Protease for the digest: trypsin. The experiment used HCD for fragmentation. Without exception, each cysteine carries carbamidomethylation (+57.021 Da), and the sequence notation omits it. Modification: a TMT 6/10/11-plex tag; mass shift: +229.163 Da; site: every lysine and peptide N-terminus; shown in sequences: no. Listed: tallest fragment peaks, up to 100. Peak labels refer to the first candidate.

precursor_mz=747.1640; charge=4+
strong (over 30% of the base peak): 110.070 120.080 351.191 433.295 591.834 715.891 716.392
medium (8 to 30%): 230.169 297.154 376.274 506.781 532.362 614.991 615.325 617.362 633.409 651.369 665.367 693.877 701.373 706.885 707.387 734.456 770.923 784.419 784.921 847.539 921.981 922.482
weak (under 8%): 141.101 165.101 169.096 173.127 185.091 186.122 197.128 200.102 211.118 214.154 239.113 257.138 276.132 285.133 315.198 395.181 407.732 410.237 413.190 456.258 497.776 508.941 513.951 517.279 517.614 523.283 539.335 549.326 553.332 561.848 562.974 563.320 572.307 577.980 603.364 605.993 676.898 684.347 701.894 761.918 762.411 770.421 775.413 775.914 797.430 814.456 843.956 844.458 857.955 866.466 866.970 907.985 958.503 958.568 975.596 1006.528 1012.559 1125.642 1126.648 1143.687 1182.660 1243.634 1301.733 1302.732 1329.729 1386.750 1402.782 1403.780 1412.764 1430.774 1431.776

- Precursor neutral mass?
  The m/z less the proton mass (1.00728), all multiplied by 4, is 2984.627 Da.

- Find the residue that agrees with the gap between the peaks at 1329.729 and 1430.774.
  The spacing of 101.045 matches threonine (T), whose residue mass is 101.048.

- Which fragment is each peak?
  110.070 -> immonium H | 433.295 -> y2 | 716.392 -> b11 2+ M+1 | 591.834 -> b9 2+ | 715.891 -> b11 2+ | 120.080 -> immonium F | 351.191 -> b4 2+ | 665.367 -> b10 2+ | 734.456 -> y5 | 633.409 -> y4 | 532.362 -> y3 | 707.387 -> b11-H2O 2+ M+1 | 706.885 -> b11-H2O 2+ | 230.169 -> cleaved tag | 297.154 -> internal QPA | 701.373 -> b4 | 784.921 -> b12 2+ M+1 | 615.325 -> b14 3+ M+1 | 784.419 -> b12 2+ | 922.482 -> b14 2+ M+1 | 376.274 -> y1 | 847.539 -> y6 | 614.991 -> b14 3+ | 921.981 -> b14 2+ | 506.781 -> b7 2+ | 684.347 -> b4-NH3 | 1182.660 -> b9 | 523.283 -> b12 3+ | 1431.776 -> b11 M+1 | 1430.774 -> b11 | 1403.780 -> a11 M+1 | 814.456 -> b5 | 563.320 -> b8 2+ | 1143.687 -> y9 | 1412.764 -> b11-H2O | 169.096 -> internal PA | 775.914 -> b12-NH3 2+ | 1402.782 -> a11 | 857.955 -> b13 2+ | 141.101 -> internal PA-CO | 407.732 -> b5 2+ | 1302.732 -> a10 M+1 | 285.133 -> internal HF | 1329.729 -> b10 | 797.430 -> b5-NH3 | 1301.733 -> a10 | 775.413 -> b12-H2O 2+ | 211.118 -> internal TH-CO | 1012.559 -> b7 | 239.113 -> internal TH | 257.138 -> internal HF-CO | 975.596 -> y7 | 572.307 -> b13 3+ | 413.190 -> internal HFQ | 456.258 -> b6 2+ | 200.102 -> internal AQ | 1126.648 -> b8 M+1 | 958.568 -> y7-NH3 | 1125.642 -> b8 | 497.776 -> b7-H2O 2+ | 410.237 -> internal PAQL | 276.132 -> internal FQ

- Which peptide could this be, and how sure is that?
  ERADLPTLGFTHFQPAQLTTVGK
Assignment confidence: confident, 99%
Not ruled out: -

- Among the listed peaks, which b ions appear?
  b4, b5, b6, b7, b8, b9, b10, b11, b12, b13 and b14.

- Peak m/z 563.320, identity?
  The peak at m/z 563.320 is b8 2+: the first 8 residues (ERADLPTL), charge 2+.

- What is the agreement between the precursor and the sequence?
  Since the calculated m/z is 747.1695, the error works out to -7.4 ppm.

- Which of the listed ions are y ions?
  y1, y2, y3, y4, y5, y6, y7 and y9.